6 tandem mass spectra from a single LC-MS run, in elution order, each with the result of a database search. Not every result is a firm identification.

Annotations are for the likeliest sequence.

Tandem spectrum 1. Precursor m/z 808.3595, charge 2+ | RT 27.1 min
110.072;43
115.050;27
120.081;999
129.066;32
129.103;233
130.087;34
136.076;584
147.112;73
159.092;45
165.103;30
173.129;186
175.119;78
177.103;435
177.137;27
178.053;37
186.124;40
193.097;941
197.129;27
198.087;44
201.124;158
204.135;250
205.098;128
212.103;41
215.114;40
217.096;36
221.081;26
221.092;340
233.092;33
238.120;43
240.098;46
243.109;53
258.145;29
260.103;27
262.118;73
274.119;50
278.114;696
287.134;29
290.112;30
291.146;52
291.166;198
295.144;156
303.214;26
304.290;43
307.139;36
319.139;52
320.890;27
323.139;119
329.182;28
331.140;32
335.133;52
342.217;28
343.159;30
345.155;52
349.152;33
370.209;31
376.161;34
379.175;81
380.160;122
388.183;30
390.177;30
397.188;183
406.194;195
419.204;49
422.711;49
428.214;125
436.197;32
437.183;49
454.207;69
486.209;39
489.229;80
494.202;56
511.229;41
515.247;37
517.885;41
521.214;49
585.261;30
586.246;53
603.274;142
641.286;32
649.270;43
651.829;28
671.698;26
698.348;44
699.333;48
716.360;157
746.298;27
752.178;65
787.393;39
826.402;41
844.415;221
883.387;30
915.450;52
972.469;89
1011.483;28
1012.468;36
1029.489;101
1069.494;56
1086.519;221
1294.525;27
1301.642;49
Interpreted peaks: no assignments
Possible sequences: no confident match
Precursor neutral mass: 1614.704 Da

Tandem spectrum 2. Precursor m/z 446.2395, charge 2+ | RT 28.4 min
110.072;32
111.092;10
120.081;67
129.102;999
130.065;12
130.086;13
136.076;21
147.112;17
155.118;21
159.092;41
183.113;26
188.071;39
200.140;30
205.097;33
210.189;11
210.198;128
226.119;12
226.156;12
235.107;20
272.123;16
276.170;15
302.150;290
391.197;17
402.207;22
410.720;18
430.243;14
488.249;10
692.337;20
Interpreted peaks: no assignments
Possible sequences: unassigned
Precursor neutral mass: 890.464 Da

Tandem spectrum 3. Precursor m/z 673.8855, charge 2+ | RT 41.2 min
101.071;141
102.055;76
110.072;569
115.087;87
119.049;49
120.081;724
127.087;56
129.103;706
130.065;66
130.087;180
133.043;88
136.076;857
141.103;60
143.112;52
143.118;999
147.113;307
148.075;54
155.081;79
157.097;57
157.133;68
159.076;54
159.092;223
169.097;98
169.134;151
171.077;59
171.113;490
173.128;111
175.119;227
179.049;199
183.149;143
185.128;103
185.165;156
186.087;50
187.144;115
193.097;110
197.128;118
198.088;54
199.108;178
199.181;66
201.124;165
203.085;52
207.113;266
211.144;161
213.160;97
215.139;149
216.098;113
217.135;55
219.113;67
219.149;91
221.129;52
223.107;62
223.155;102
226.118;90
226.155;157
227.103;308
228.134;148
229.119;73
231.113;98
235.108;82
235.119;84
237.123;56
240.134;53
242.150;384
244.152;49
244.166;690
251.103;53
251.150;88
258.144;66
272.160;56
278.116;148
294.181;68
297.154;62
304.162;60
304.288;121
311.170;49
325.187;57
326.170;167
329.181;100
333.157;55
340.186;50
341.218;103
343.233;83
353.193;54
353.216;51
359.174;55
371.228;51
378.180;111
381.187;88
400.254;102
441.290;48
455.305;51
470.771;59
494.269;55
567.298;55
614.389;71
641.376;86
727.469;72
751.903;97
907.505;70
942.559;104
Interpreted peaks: y1 +K (147.113); y2 +P (244.166); y3 +V (343.233); y4 +G (400.254); y6 +TI (614.389); y7 +L (727.469); y9 +SQ (942.559); b2 +GI (171.113); b3 +A (242.150); y1-H2O (129.103); y1-NH3 (130.087); y2-H2O (226.155); a2 (143.118); int TIG (272.160); int SQL-H2O (311.170); int SQL (329.181); int TIGV (371.228); imm Q (101.071); imm Y (136.076)
Possible sequences:
* GIAYSQLTIGVPK (high, 95%)
Modified residues: none
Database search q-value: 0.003
Precursor neutral mass: 1345.756 Da
Order taken from the database: G1-I2, S5-Q6, T8-I9

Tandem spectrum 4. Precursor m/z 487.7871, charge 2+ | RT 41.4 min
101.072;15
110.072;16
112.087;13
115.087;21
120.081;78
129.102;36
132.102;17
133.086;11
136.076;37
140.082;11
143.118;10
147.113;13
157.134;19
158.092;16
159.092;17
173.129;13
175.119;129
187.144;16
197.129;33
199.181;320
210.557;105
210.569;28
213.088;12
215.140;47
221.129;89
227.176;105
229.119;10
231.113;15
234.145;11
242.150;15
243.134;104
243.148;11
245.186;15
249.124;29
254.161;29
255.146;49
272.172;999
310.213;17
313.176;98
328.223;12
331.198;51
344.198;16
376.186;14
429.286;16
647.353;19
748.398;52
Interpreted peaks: y1 +R (175.119); y2 +P (272.172); y5 +FID (647.353); y6 +T (748.398); b2 +IL (227.176); b3 +T (328.223); y1-NH3 (158.092); y2-H2O (254.161); y2-NH3 (255.146); b3-H2O (310.213); a2 (199.181); int LT-CO (187.144); int LT-H2O (197.129); int DP (213.088); int LT (215.140); int TF-CO (221.129); int ID (229.119); int TF-H2O (231.113); int TF (249.124); int FID (376.186); imm R-NH3 (112.087); imm F (120.081)
Possible sequences:
* ILTFIDPR (low, 40%)
Precursor neutral mass: 973.560 Da

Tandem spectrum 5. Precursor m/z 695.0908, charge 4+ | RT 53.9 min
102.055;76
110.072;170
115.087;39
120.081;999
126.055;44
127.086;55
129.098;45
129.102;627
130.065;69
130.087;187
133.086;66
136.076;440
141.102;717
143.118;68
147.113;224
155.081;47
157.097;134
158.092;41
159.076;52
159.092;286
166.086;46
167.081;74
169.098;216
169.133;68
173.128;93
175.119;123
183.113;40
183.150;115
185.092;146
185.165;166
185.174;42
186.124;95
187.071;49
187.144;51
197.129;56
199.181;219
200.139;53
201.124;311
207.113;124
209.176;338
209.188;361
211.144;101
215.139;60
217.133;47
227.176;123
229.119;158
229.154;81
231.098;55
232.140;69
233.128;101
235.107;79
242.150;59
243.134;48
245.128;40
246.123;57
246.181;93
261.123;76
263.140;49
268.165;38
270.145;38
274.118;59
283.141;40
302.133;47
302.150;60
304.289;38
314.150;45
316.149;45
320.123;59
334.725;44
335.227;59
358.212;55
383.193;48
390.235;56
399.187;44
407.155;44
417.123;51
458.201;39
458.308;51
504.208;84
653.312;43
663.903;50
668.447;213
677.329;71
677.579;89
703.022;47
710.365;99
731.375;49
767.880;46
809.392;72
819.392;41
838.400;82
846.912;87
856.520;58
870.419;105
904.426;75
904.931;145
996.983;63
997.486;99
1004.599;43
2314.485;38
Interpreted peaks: y1 +K (147.113); y2 +V (246.181); y4 +GS (390.235); y12(2+) (710.365); y13(2+) +D (767.880); y15(2+) +AS (846.912); y16(2+) +D (904.426); y18(2+) +GK (996.983); y24(3+) (870.419); y25(4+) +P (677.329); b2 +AP (169.098); y1-H2O (129.102); y1-NH3 (130.087); y2-NH3 (229.154); y15-NH3(2+) (838.400); a2 (141.102); int SDL (316.149); int FGD (320.123); int SFGD (407.155); int PSFGD (504.208); imm F (120.081); imm Y (136.076); y25(4+) M+1 (677.579); y16(2+) M+1 (904.931); y18(2+) M+1 (997.486)
Possible sequences:
* APPSFGDLGKDASDLFSRDYTFGSVK (high, 90%)
Modified residues: none
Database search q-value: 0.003
Organism: Macrostomum lignano
Precursor neutral mass: 2776.334 Da
Order taken from the database: P3-L8, G9-K10, A12-S13, L15-F22, G23-S24

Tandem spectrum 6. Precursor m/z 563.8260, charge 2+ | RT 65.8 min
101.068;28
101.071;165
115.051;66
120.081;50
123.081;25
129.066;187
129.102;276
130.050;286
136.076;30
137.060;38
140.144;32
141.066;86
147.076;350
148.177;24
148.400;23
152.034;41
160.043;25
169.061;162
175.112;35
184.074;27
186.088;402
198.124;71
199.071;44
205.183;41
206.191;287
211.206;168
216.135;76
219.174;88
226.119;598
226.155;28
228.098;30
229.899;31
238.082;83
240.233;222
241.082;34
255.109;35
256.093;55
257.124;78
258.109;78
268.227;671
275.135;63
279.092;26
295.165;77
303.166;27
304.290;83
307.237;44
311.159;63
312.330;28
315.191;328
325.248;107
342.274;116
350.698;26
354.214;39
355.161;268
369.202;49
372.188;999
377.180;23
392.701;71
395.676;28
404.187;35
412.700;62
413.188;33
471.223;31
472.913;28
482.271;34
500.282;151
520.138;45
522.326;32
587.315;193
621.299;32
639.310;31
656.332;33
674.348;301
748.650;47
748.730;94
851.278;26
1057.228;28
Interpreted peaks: no assignments
Possible sequences: unidentified
Precursor neutral mass: 1125.637 Da

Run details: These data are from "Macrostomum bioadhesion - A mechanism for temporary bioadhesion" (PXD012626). In terms of species, the sample is from Macrostomum lignano. Recorded for this sample: strain: DV1. Proteolysis was carried out with trypsin. Precursors were fragmented using HCD; instrument: Q Exactive.